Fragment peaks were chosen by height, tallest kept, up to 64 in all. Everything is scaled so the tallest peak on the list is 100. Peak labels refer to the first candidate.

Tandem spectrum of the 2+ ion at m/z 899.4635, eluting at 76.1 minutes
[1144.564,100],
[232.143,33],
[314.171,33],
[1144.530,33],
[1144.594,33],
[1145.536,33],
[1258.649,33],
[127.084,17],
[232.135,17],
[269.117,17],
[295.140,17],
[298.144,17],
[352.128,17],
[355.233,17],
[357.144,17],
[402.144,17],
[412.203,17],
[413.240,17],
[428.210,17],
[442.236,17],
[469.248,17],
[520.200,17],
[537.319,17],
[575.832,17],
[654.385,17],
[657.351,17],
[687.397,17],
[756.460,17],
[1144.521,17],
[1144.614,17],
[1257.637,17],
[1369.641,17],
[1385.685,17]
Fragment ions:
232.143 → y2 +GR
1144.564 → y10
1257.637 → y11 +L
1385.685 → y12 +Q
314.171 → b3 +IAE
413.240 → b4 +V
654.385 → b6 +QL
442.236 → y4-18
Call: IAEVQLPLEESELDGR (confidence 0.85)
Formula: C77H128N20O29 | Calculated monoisotopic mass: 1796.9156 Da | Share of listed intensity explained: 34% | Cleavages seen: 5 of 15 | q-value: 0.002 | Order not shown by the fragments: I1-E3, P7-D14, G15-R16

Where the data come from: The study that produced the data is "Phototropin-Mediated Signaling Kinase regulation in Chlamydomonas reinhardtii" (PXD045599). Sample organism: Chlamydomonas reinhardtii. Phosphoproteomics of Chlamydomonas reinhardtii wild type and phototropin mutant cells to find kinases in the phototropin signaling pathway. Cells were dark acclimated and then exposed to blue light. Proteins were digested with trypsin. MS/MS acquired on TripleTOF 5600.